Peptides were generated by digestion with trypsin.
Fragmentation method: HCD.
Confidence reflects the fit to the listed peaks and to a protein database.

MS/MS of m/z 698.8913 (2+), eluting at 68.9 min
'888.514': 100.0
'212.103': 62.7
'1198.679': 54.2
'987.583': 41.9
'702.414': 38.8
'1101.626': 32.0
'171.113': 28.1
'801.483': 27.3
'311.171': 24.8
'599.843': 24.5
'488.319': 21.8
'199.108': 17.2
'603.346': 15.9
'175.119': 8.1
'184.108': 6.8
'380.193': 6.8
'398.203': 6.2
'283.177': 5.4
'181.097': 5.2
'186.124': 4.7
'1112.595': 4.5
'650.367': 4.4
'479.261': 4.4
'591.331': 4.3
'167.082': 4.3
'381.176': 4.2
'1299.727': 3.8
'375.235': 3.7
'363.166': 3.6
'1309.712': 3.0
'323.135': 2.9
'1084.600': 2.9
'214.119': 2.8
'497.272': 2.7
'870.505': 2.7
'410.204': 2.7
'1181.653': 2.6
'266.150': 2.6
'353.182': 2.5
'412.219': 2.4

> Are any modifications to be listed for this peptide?
None to report.

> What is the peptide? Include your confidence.
#1 PTPNVSVVDLTVR [90%]

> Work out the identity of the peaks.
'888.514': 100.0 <y8>
'212.103': 62.7 <PN internal>
'1198.679': 54.2 <y11>
'987.583': 41.9 <y9>
'702.414': 38.8 <y6>
'1101.626': 32.0 <y10>
'171.113': 28.1 <a2>
'801.483': 27.3 <y7>
'311.171': 24.8 <PNV internal>
'599.843': 24.5 <y11^2+>
'488.319': 21.8 <y4>
'199.108': 17.2 <b2>
'603.346': 15.9 <y5>
'175.119': 8.1 <y1>
'184.108': 6.8 <PN-CO internal>
'380.193': 6.8 <?>
'398.203': 6.2 <PNVS internal>
'283.177': 5.4 <?>
'181.097': 5.2 <b2-H2O>
'186.124': 4.7 <NV-CO internal>
'1112.595': 4.5 <?>
'650.367': 4.4 <y12^2+>
'479.261': 4.4 <?>
'591.331': 4.3 <y11-NH3^2+>
'167.082': 4.3 <?>
'381.176': 4.2 <?>
'1299.727': 3.8 <y12>
'375.235': 3.7 <y3>
'363.166': 3.6 <?>
'1309.712': 3.0 <?>
'323.135': 2.9 <?>
'1084.600': 2.9 <y10-NH3>
'214.119': 2.8 <NV internal>
'497.272': 2.7 <PNVSV internal>
'870.505': 2.7 <y8-H2O>
'410.204': 2.7 <b4>
'1181.653': 2.6 <y11-NH3>
'266.150': 2.6 <?>
'353.182': 2.5 <?>
'412.219': 2.4 <TPNV internal>